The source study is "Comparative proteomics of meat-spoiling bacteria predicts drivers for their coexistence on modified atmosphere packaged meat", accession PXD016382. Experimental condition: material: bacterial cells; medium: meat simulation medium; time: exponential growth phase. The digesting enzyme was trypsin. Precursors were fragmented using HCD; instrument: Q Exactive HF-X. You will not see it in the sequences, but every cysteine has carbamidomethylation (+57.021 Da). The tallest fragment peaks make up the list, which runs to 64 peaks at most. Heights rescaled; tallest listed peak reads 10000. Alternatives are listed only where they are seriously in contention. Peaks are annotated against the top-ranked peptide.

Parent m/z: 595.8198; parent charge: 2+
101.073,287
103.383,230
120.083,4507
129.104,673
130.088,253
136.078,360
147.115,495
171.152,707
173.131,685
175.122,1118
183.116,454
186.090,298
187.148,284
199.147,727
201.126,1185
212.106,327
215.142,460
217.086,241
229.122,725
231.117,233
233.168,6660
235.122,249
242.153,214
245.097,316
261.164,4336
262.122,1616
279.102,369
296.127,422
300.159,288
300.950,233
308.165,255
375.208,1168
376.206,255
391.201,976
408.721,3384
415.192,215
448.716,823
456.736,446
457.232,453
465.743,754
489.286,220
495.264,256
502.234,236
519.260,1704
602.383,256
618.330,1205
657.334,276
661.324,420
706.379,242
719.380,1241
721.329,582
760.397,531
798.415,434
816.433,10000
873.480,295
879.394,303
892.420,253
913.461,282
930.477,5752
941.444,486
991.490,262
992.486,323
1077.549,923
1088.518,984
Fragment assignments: 816.433 is y7, 233.168 is a2, 930.477 is y8, 120.083 is F immonium, 261.164 is b2, 408.721 is y7^2, 519.260 is y4, 262.122 is FN internal, 719.380 is y6, 618.330 is y5, 201.126 is TV internal, 375.208 is b3, 175.122 is y1, 391.201 is y3, 1077.549 is y9, 465.743 is y8^2, 173.131 is TV-CO internal, 183.116 is TV-H2O internal, 457.232 is y8-NH3^2, 456.736 is y8-H2O^2, 798.415 is y7-H2O, 212.106 is NP internal, 101.073 is Q immonium, 217.086 is SE internal, 502.234 is y4-NH3
Possible peptides: {"IFNPTVQSER": "99%"}
Mass error: +13.4 ppm
Matched intensity: 77%